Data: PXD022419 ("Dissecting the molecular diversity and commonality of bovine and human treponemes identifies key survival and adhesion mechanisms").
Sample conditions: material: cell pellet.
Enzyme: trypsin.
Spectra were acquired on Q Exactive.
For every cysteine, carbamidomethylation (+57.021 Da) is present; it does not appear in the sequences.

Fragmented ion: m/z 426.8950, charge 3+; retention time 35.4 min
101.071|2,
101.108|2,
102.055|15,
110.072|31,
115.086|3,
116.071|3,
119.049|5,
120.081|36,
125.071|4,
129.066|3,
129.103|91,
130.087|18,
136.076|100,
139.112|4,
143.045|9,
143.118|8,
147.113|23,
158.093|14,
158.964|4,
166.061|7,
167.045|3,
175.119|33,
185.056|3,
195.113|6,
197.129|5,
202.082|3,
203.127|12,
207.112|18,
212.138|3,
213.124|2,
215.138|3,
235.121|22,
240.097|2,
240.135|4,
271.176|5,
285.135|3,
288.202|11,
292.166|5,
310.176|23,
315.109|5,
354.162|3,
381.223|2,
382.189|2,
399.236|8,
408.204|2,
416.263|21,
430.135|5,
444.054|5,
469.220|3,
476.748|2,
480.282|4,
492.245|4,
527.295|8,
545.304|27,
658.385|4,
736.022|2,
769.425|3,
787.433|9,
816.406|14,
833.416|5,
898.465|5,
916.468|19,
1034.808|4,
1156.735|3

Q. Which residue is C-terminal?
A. R = arginine.

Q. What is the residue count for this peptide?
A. Residues: 10.

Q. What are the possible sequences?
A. AYKEELEQLR
Certainty: 99%
Other candidates: -

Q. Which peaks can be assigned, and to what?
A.
Q immonium	101.071
K immonium	101.108
E immonium	102.055
Y immonium	136.076
y1-NH3	158.093
y1	175.119
a2	207.112
y2-NH3	271.176
y2	288.202
int. YK	292.166
y3-NH3	399.236
y3	416.263
b4	492.245
y4-H2O	527.295
y4	545.304
y5	658.385
y6-H2O	769.425
y6	787.433
y7-H2O	898.465
y7	916.468

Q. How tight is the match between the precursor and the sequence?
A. Referenced to the computed m/z of 426.8945, the error is +1.3 ppm.

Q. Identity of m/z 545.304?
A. Assignment for m/z 545.304: y4, i.e. the last 4 residues (EQLR), charge 1+.